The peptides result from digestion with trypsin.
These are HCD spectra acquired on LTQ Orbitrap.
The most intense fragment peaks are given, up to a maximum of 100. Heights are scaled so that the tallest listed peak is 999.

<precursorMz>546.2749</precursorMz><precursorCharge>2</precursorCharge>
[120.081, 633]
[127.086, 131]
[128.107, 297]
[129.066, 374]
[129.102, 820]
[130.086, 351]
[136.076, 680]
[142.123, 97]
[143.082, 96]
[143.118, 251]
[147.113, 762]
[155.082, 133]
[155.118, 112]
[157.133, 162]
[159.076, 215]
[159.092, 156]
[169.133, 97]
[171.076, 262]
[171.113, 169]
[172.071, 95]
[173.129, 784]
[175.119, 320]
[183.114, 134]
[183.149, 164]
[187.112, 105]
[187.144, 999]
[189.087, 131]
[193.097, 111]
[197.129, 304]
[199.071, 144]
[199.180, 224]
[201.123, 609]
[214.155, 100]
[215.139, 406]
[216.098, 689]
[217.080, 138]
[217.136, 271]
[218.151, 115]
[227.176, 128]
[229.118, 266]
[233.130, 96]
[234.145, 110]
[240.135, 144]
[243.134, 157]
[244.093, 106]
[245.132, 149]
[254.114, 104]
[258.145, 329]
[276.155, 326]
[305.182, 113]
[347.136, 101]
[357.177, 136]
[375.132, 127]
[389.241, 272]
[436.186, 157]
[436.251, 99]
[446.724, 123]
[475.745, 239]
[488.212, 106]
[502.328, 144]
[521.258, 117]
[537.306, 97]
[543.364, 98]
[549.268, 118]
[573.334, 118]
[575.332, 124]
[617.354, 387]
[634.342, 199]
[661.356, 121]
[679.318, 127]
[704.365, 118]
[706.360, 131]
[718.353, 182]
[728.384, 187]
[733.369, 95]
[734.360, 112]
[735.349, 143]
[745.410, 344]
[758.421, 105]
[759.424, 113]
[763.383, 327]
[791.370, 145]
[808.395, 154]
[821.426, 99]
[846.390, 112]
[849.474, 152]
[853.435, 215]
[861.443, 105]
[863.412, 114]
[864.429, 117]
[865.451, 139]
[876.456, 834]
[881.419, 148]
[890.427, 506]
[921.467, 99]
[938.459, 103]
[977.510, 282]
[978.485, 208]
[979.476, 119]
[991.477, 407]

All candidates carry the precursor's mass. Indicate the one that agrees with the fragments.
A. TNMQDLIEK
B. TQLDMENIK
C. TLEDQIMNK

A fits best. Ion matches (b and y): 9 for A, 1 for B and 2 for C.

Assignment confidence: 0.99
Fragment ions: 129.102 [y1-H2O]; 130.086 [y1-NH3]; 147.113 [y1]; 199.071 [b2-NH3]; 216.098 [b2]; 258.145 [y2-H2O]; 276.155 [y2]; 347.136 [b3]; 357.177 [int. QDL]; 375.132 [int. MQD]; 389.241 [y3]; 502.328 [y4]; 617.354 [y5]; 728.384 [y6-NH3]; 745.410 [y6]; 876.456 [y7]